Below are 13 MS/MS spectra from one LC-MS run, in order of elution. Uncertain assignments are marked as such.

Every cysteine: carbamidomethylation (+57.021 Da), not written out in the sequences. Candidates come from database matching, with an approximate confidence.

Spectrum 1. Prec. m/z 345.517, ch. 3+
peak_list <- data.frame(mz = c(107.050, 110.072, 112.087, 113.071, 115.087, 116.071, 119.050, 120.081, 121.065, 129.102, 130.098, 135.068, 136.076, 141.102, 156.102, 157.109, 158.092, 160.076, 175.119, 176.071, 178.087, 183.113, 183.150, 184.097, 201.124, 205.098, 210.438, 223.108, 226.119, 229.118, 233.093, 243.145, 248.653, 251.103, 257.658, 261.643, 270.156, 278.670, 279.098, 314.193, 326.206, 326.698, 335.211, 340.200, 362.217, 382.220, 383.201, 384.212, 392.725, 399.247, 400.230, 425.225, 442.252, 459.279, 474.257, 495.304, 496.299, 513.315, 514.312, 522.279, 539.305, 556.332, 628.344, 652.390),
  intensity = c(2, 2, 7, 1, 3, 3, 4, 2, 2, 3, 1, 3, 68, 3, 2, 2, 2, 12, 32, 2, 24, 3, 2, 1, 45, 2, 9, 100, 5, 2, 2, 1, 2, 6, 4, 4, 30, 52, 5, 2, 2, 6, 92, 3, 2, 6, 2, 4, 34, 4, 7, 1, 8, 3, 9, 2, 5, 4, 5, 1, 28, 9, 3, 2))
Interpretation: SYDLPQRR, probability 0.99
Labelled peaks:
m/z 112.087: immonium R-NH3
m/z 136.076: immonium Y
m/z 157.109: y1-H2O
m/z 158.092: y1-NH3
m/z 175.119: y1
m/z 201.124: int(DL-CO)
m/z 223.108: a2
m/z 226.119: int(PQ)
m/z 229.118: int(DL)
m/z 233.093: b2-H2O
m/z 251.103: b2
m/z 270.156: y4-NH3²⁺
m/z 278.670: y4²⁺
m/z 279.098: int(YD)
m/z 314.193: y2-NH3
m/z 326.698: y5-NH3²⁺
m/z 335.211: y5²⁺
m/z 382.220: int(PQR)
m/z 384.212: y6-NH3²⁺
m/z 392.725: y6²⁺
m/z 442.252: y3-NH3
m/z 459.279: y3
m/z 474.257: y7²⁺
m/z 495.304: int(LPQR)
m/z 539.305: y4-NH3
m/z 556.332: y4
m/z 652.390: y5-NH3

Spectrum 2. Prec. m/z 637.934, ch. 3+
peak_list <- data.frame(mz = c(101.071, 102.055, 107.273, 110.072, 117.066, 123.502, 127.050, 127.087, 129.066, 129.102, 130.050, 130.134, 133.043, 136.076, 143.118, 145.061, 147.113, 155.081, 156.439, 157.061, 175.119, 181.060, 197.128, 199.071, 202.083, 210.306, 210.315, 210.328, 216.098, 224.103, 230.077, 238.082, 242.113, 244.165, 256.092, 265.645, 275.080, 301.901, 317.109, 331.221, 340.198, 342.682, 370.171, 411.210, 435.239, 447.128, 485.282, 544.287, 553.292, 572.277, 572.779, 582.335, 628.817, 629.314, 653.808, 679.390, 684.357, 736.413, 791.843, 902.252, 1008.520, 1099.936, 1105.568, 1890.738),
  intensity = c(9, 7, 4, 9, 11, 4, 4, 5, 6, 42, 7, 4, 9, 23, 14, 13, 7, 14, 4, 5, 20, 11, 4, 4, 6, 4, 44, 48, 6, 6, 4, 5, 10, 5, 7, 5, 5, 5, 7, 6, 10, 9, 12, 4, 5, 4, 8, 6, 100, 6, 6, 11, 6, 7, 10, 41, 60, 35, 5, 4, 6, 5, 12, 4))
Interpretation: (ac)-SSGGDCYNCGKPGHFAR, probability 0.90
Labelled peaks:
m/z 102.055: a1
m/z 110.072: immonium H
m/z 130.050: b1
m/z 133.043: immonium C(cam)
m/z 136.076: immonium Y
m/z 175.119: y1
m/z 199.071: b2-H2O
m/z 202.083: int(SGG)
m/z 230.077: int(GGD)
m/z 256.092: b3-H2O
m/z 265.645: y4²⁺
m/z 317.109: int(SGGD)
m/z 340.198: int(GKPG)
m/z 342.682: y6²⁺
m/z 435.239: y8²⁺
m/z 572.277: y10²⁺
m/z 572.779: y10²⁺+i
m/z 653.808: y11²⁺
m/z 684.357: y6
Looks chimeric with: AVPGSQGPPPNVR [z=2] - y4 485.282, y5 582.335, y6 679.390, y7 736.413, y10 1008.520, y11 1105.568

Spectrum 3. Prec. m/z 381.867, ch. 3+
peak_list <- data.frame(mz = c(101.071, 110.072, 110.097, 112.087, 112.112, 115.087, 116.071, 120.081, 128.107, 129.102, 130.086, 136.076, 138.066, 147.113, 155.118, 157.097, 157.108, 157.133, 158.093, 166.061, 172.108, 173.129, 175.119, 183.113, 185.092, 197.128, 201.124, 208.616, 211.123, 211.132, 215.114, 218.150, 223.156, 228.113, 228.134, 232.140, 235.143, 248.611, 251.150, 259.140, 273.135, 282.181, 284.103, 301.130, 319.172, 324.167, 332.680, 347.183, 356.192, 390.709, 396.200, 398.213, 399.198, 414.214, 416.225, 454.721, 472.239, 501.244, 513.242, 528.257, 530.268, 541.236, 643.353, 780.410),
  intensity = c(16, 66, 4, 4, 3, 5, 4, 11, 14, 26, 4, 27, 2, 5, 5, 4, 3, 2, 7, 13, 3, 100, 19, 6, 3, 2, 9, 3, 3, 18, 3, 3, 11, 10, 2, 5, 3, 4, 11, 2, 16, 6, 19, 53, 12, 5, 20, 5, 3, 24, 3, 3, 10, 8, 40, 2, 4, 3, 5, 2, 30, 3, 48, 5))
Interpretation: TVYHLNPSGR, probability 0.99
Labelled peaks:
m/z 110.072: immonium H
m/z 112.087: immonium R-NH3
m/z 136.076: immonium Y
m/z 157.097: int(PS-CO)
m/z 157.108: y1-H2O
m/z 158.093: y1-NH3
m/z 173.129: a2
m/z 175.119: y1
m/z 183.113: b2-H2O
m/z 185.092: int(PS)
m/z 201.124: b2
m/z 208.616: y4²⁺
m/z 215.114: y2-NH3
m/z 223.156: int(HL-CO)
m/z 228.134: int(LN)
m/z 232.140: y2
m/z 251.150: int(HL)
m/z 273.135: int(YH-CO)
m/z 301.130: int(YH)
m/z 319.172: y3
m/z 390.709: y7²⁺
m/z 398.213: y4-H2O
m/z 399.198: y4-NH3
m/z 414.214: int(YHL)
m/z 416.225: y4
m/z 472.239: y8²⁺
m/z 501.244: b4
m/z 513.242: y5-NH3
m/z 528.257: int(YHLN)
m/z 530.268: y5
m/z 643.353: y6
m/z 780.410: y7

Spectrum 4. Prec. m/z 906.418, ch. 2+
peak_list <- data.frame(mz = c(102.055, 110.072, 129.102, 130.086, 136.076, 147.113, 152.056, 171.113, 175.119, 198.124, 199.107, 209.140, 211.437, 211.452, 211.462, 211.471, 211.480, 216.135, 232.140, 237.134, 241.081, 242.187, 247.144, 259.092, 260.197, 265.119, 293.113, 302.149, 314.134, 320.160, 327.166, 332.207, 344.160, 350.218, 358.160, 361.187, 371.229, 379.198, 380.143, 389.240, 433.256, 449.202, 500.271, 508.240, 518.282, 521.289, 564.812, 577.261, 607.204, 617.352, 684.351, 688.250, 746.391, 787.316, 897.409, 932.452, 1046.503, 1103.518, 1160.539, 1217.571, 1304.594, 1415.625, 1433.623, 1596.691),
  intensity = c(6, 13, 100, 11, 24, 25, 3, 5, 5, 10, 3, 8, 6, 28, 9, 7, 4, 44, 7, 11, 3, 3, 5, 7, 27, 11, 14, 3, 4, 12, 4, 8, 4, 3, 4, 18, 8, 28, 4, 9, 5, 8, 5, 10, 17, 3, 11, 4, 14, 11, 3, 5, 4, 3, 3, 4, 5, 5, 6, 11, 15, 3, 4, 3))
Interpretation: SKYESGGGGGGEEVEELK, probability 0.99
Labelled peaks:
m/z 102.055: immonium E
m/z 129.102: y1-H2O
m/z 130.086: y1-NH3
m/z 136.076: immonium Y
m/z 147.113: y1
m/z 198.124: b2-H2O
m/z 199.107: b2-NH3
m/z 216.135: b2
m/z 241.081: int(EE-H2O)
m/z 242.187: y2-H2O
m/z 259.092: int(EE)
m/z 260.197: y2
m/z 265.119: int(YE-CO)
m/z 293.113: int(YE)
m/z 358.160: int(EEV)
m/z 361.187: b3-H2O
m/z 371.229: y3-H2O
m/z 379.198: b3
m/z 380.143: int(YES)
m/z 389.240: y3
m/z 500.271: y4-H2O
m/z 508.240: b4
m/z 518.282: y4
m/z 577.261: b5-H2O
m/z 617.352: y5
m/z 746.391: y6
m/z 897.409: parent-H2O²⁺
m/z 932.452: y8
m/z 1046.503: y10
m/z 1103.518: y11
m/z 1160.539: y12
m/z 1217.571: y13
m/z 1304.594: y14
m/z 1415.625: y15-H2O
m/z 1433.623: y15
m/z 1596.691: y16

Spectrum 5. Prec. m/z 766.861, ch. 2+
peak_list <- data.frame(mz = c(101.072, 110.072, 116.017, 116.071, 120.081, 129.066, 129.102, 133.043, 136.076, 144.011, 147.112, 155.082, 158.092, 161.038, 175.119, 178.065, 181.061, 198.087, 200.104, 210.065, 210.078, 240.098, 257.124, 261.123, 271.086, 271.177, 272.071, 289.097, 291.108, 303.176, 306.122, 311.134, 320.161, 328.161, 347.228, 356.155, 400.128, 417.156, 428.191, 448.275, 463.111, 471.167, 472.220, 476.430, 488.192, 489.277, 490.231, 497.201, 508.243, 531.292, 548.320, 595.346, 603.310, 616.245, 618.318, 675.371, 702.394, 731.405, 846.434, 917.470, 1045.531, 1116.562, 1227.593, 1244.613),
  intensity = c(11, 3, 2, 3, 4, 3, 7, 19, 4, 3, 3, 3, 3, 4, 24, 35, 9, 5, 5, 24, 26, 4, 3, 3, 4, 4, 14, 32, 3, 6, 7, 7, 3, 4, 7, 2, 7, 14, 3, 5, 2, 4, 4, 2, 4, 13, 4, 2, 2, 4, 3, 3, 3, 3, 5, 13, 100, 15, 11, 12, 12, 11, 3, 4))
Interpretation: CQQAQADLESVQR, probability 0.99
Labelled peaks:
m/z 101.072: immonium Q
m/z 133.043: a1
m/z 158.092: y1-NH3
m/z 175.119: y1
m/z 271.086: b2-H2O
m/z 272.071: b2-NH3
m/z 289.097: b2
m/z 303.176: y2
m/z 328.161: int(QQA)
m/z 400.128: b3-NH3
m/z 417.156: b3
m/z 471.167: b4-NH3
m/z 488.192: b4
m/z 489.277: y4
m/z 616.245: b5
m/z 618.318: y5
m/z 731.405: y6
m/z 846.434: y7
m/z 917.470: y8
m/z 1045.531: y9
m/z 1116.562: y10
m/z 1227.593: y11-NH3
m/z 1244.613: y11

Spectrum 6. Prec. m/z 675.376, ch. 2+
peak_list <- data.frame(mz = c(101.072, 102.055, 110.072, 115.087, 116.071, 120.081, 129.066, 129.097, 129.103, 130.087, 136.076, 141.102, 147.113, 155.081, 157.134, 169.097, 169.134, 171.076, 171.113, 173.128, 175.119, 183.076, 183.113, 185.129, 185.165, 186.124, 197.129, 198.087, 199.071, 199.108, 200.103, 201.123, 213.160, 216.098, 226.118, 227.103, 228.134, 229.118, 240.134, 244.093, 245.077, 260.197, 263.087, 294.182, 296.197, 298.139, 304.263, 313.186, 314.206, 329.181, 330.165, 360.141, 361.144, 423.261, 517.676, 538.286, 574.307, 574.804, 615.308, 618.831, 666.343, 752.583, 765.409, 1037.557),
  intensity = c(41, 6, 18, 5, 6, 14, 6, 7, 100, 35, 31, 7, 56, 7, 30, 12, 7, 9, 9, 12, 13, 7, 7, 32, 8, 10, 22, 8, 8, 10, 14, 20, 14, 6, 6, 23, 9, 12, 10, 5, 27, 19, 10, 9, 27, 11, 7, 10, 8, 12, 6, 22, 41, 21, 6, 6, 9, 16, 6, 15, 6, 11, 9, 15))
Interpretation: IAQSGKVQDYLK, probability 0.99
Labelled peaks:
m/z 101.072: immonium Q
m/z 129.103: y1-H2O
m/z 130.087: y1-NH3
m/z 136.076: immonium Y
m/z 147.113: y1
m/z 157.134: a2
m/z 185.129: b2
m/z 260.197: y2
m/z 313.186: b3
m/z 423.261: y3
m/z 538.286: y4
m/z 574.307: y10-H2O²⁺
m/z 574.804: y10-NH3²⁺
m/z 618.831: y11²⁺
m/z 666.343: y5
m/z 765.409: y6
m/z 1037.557: y9

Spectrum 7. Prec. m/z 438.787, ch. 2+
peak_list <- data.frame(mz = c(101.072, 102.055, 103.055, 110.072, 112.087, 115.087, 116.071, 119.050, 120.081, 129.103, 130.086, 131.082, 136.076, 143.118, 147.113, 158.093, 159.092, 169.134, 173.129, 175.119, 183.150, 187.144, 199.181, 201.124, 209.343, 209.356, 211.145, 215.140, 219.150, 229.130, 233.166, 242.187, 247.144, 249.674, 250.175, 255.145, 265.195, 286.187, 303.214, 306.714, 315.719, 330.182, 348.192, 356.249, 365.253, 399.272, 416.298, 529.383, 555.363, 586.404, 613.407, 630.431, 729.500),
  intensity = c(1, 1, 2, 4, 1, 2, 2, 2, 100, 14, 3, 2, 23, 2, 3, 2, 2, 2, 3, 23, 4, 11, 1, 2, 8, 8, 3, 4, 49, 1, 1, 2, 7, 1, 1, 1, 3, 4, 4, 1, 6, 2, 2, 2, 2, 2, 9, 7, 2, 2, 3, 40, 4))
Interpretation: FVTLIKR, probability 0.99
Labelled peaks:
m/z 112.087: immonium R-NH3
m/z 120.081: immonium F
m/z 158.093: y1-NH3
m/z 173.129: int(VT-CO)
m/z 175.119: y1
m/z 187.144: int(TL-CO)
m/z 201.124: int(VT)
m/z 215.140: int(TL)
m/z 219.150: a2
m/z 242.187: int(IK)
m/z 247.144: b2
m/z 265.195: y4²⁺
m/z 286.187: y2-NH3
m/z 303.214: y2
m/z 306.714: y5-H2O²⁺
m/z 315.719: y5²⁺
m/z 330.182: b3-H2O
m/z 348.192: b3
m/z 356.249: y6-H2O²⁺
m/z 365.253: y6²⁺
m/z 399.272: y3-NH3
m/z 416.298: y3
m/z 529.383: y4
m/z 613.407: y5-NH3
m/z 630.431: y5
m/z 729.500: y6

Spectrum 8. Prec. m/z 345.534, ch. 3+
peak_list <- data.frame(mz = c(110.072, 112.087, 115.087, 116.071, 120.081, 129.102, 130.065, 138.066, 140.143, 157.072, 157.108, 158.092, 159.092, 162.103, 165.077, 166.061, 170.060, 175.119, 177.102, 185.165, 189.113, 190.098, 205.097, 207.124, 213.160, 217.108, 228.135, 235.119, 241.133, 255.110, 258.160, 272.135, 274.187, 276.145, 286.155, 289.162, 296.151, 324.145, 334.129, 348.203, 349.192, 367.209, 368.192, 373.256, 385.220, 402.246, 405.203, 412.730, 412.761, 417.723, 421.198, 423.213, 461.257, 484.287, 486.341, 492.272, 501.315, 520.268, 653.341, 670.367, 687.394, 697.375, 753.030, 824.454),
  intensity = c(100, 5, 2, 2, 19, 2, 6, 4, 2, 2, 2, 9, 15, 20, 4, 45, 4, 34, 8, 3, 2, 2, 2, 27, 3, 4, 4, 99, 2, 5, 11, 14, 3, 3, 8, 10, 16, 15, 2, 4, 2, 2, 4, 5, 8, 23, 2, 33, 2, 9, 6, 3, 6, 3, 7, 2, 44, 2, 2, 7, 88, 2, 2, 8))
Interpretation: IPHWVLNR, probability 0.99
Labelled peaks:
m/z 110.072: immonium H
m/z 112.087: immonium R-NH3
m/z 157.108: y1-H2O
m/z 158.092: y1-NH3
m/z 159.092: immonium W
m/z 175.119: y1
m/z 185.165: int(VL-CO)
m/z 207.124: int(PH-CO)
m/z 213.160: int(VL)
m/z 228.135: int(LN)
m/z 235.119: int(PH)
m/z 258.160: int(WV-CO)
m/z 272.135: y2-NH3
m/z 286.155: int(WV)
m/z 289.162: y2
m/z 296.151: int(HW-CO)
m/z 324.145: int(HW)
m/z 348.203: b3
m/z 385.220: y3-NH3
m/z 402.246: y3
m/z 412.730: y6²⁺
m/z 421.198: int(PHW)
m/z 423.213: int(HWV)
m/z 461.257: y7²⁺
m/z 484.287: y4-NH3
m/z 501.315: y4
m/z 520.268: int(PHWV)
m/z 670.367: y5-NH3
m/z 687.394: y5
m/z 824.454: y6

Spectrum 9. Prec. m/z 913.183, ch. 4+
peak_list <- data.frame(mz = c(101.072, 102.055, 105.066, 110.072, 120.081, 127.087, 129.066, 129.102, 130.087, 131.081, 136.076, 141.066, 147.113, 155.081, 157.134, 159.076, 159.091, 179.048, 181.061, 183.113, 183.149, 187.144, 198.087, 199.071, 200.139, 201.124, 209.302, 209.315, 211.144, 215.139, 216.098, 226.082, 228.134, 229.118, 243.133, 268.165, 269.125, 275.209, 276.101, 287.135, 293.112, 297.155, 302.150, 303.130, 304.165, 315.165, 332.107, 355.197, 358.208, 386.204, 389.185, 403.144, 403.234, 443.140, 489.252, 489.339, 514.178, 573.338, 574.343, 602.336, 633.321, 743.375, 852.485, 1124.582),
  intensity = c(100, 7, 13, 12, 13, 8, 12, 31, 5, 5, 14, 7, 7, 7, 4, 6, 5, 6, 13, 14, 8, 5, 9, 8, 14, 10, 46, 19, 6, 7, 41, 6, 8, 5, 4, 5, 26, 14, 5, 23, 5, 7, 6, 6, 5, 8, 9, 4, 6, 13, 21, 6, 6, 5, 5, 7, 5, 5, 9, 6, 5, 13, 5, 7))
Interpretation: ASQVSQSEDAICELSHPSEIEVEGSQAYETIKK, probability 0.90
Labelled peaks:
m/z 101.072: immonium Q
m/z 102.055: immonium E
m/z 110.072: immonium H
m/z 129.102: y1-H2O
m/z 130.087: y1-NH3
m/z 131.081: a2
m/z 136.076: immonium Y
m/z 141.066: b2-H2O
m/z 147.113: y1
m/z 159.076: b2
m/z 269.125: b3-H2O
m/z 275.209: y2
m/z 287.135: b3
m/z 297.155: int(SQV-H2O)
m/z 303.130: int(SQS)
m/z 315.165: int(SQV)
m/z 332.107: int(SED)
m/z 358.208: a4
m/z 386.204: b4
m/z 403.144: int(SEDA)
m/z 489.339: y4
m/z 852.485: y7

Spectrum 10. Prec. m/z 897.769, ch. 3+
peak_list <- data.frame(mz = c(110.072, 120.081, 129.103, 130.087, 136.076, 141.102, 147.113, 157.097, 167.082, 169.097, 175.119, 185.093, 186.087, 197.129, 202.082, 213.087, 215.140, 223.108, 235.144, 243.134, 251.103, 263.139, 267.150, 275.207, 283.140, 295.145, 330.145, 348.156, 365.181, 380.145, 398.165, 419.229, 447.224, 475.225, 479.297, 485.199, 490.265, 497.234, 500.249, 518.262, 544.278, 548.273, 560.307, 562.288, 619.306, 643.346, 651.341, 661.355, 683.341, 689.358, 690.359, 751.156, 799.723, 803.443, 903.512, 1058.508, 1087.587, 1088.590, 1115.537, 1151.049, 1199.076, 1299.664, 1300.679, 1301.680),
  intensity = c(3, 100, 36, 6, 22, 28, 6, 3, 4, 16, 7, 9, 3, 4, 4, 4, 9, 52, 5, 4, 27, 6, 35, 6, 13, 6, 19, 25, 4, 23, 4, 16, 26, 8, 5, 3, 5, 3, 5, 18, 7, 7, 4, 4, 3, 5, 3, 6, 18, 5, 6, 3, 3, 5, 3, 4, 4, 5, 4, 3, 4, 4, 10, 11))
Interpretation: FFPANSDEIIDYEGDRTLEGFKK, probability 0.60
Labelled peaks:
m/z 120.081: immonium F
m/z 129.103: y1-H2O
m/z 130.087: y1-NH3
m/z 136.076: immonium Y
m/z 147.113: y1
m/z 267.150: a2
m/z 275.207: y2
m/z 283.140: int(PAN)
m/z 295.145: b2
m/z 447.224: int(LEGF)
m/z 479.297: y4
m/z 485.199: int(PANSD)
m/z 799.723: y21³⁺
m/z 1199.076: y21²⁺

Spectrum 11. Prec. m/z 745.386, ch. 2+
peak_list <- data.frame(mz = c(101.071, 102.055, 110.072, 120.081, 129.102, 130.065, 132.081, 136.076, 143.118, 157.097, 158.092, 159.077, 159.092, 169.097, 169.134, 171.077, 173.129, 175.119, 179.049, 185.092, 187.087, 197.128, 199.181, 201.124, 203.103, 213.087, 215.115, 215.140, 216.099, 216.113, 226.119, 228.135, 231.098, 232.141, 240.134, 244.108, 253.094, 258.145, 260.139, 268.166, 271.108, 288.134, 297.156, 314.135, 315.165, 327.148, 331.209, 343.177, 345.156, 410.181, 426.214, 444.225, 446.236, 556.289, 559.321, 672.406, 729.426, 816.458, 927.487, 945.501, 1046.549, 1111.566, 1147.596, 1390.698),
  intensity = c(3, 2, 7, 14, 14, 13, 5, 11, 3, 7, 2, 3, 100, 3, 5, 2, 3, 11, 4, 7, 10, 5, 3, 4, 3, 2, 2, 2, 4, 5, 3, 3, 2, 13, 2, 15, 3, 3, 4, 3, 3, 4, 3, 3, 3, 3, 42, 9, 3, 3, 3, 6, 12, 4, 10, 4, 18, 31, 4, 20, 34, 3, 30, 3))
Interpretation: VGWTTESGLLDVGR, probability 0.99
Labelled peaks:
m/z 102.055: immonium E
m/z 129.102: a2
m/z 157.097: b2
m/z 158.092: y1-NH3
m/z 159.092: immonium W
m/z 175.119: y1
m/z 185.092: int(TT-H2O)
m/z 203.103: int(TT)
m/z 213.087: int(TE-H2O)
m/z 215.115: y2-NH3
m/z 216.113: int(GW-CO)
m/z 231.098: int(TE)
m/z 232.141: y2
m/z 240.134: int(SGL-H2O)
m/z 244.108: int(GW)
m/z 258.145: int(SGL)
m/z 260.139: int(WT-CO)
m/z 288.134: int(WT)
m/z 327.148: int(GWT-H2O)
m/z 331.209: y3
m/z 343.177: b3
m/z 345.156: int(GWT)
m/z 426.214: b4-H2O
m/z 444.225: b4
m/z 446.236: y4
m/z 559.321: y5
m/z 672.406: y6
m/z 729.426: y7
m/z 816.458: y8
m/z 927.487: y9-H2O
m/z 945.501: y9
m/z 1046.549: y10
m/z 1147.596: y11
m/z 1390.698: y13

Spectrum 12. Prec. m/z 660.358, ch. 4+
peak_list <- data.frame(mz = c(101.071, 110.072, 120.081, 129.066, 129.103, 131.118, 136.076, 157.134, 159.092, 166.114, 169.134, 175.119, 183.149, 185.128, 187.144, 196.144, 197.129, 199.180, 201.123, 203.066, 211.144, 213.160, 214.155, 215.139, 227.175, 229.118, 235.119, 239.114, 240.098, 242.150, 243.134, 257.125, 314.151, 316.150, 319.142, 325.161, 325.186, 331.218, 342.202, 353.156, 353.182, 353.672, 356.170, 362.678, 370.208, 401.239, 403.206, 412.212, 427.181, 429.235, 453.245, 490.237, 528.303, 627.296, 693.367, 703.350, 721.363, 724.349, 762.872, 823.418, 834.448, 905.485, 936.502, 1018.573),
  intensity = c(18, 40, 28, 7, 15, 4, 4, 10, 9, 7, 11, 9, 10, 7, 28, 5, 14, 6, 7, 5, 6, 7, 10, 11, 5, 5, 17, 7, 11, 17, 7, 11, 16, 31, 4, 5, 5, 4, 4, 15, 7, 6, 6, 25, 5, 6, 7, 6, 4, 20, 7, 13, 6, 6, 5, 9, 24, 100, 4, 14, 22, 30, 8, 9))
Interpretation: SGAHPASLIALQQISDLLVPHSGGGGR, probability 0.90
Labelled peaks:
m/z 101.071: immonium Q
m/z 110.072: immonium H
m/z 129.066: int(GA)
m/z 157.134: int(IA-CO)
m/z 169.134: int(VP-CO)
m/z 175.119: y1
m/z 185.128: int(IA)
m/z 197.129: int(VP)
m/z 199.180: int(LI-CO)
m/z 201.123: int(SL)
m/z 203.066: int(SD)
m/z 213.160: int(LV)
m/z 214.155: int(LQ-CO)
m/z 227.175: int(LI)
m/z 229.118: int(DL)
m/z 235.119: int(HP)
m/z 242.150: int(LQ)
m/z 257.125: int(QQ)
m/z 314.151: y7²⁺
m/z 316.150: int(ISD)
m/z 325.161: a4
m/z 342.202: int(DLL)
m/z 353.156: b4
m/z 353.672: y8-H2O²⁺
m/z 362.678: y8²⁺
m/z 370.208: int(LQQ)
m/z 403.206: y5
m/z 412.212: y9²⁺
m/z 429.235: int(ISDL)
m/z 453.245: b10²⁺
m/z 490.237: y6
m/z 627.296: y7
m/z 693.367: a8
m/z 703.350: b8-H2O
m/z 721.363: b8
m/z 724.349: y8
m/z 823.418: y9
m/z 834.448: b9
m/z 905.485: b10
m/z 936.502: y10
m/z 1018.573: b11

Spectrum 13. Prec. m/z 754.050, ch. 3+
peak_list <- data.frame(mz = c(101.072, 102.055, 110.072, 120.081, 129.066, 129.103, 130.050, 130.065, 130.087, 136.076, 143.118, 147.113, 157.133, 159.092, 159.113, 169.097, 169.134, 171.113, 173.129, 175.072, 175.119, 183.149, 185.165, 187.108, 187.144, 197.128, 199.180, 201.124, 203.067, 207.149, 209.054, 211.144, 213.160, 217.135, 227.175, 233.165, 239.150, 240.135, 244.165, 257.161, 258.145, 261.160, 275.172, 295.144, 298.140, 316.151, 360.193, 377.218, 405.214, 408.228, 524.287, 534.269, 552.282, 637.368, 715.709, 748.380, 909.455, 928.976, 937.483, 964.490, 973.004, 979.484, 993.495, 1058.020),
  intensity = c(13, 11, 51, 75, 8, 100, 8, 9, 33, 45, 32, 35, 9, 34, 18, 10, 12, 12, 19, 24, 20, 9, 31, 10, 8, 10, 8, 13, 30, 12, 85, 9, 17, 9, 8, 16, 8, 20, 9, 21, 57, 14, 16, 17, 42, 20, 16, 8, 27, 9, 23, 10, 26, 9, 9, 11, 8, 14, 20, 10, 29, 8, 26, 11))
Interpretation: DSLASSLRDAEEALRELEQK, probability 0.90
Labelled peaks:
m/z 101.072: immonium Q
m/z 102.055: immonium E
m/z 129.103: y1-H2O
m/z 130.087: y1-NH3
m/z 147.113: y1
m/z 175.072: a2
m/z 203.067: b2
m/z 257.161: y2-H2O
m/z 258.145: y2-NH3
m/z 275.172: y2
m/z 298.140: b3-H2O
m/z 316.151: b3
m/z 715.709: y19³⁺
m/z 748.380: parent-NH3³⁺
m/z 928.976: b17²⁺
m/z 937.483: y16²⁺
m/z 964.490: y17-NH3²⁺
m/z 973.004: y17²⁺
m/z 993.495: b18²⁺

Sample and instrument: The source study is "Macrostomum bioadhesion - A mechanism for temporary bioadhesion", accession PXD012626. Organism: Macrostomum lignano. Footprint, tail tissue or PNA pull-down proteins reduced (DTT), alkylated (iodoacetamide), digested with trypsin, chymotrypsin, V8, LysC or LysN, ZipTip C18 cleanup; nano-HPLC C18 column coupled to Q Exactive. Experimental condition: strain: DV1. Proteolysis: trypsin. These are HCD spectra acquired on Q Exactive.